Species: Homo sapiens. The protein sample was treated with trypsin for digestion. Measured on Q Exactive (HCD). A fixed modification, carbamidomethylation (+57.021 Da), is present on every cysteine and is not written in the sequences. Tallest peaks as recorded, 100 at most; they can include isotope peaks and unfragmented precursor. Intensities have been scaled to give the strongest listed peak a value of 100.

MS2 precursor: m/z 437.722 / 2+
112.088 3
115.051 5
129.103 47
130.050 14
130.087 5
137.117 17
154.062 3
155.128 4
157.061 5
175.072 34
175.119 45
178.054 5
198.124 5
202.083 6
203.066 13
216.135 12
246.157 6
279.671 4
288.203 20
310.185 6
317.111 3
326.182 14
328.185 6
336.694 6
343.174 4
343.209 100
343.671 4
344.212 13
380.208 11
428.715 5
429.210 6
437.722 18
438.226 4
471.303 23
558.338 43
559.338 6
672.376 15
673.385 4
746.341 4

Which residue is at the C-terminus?
R, that is, arginine.

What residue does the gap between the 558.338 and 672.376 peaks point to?
For a gap of 114.038, the match is asparagine (N), with residue mass 114.043.

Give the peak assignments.
y1 (175.119); y2 (246.157); y3 (343.209); y4 (471.303); y5 (558.338); y5 2+ (279.671); y6 (672.376); y6 2+ (336.694); y7 2+ (380.208); b2 (203.066); b3 (317.111); y3-NH3 (326.182); y6-NH3 2+ (328.185); a2 (175.072); parent-H2O 2+ (428.715); parent-NH3 2+ (429.210); parent 2+ (437.722); int SK-H2O (198.124); int SN (202.083); int SK (216.135); R-NH3 immonium (112.088); y3 isotope (344.212); parent 2+ isotope (438.226); y5 isotope (559.338)

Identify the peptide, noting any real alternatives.
DSNSKPAR (prob. 99%)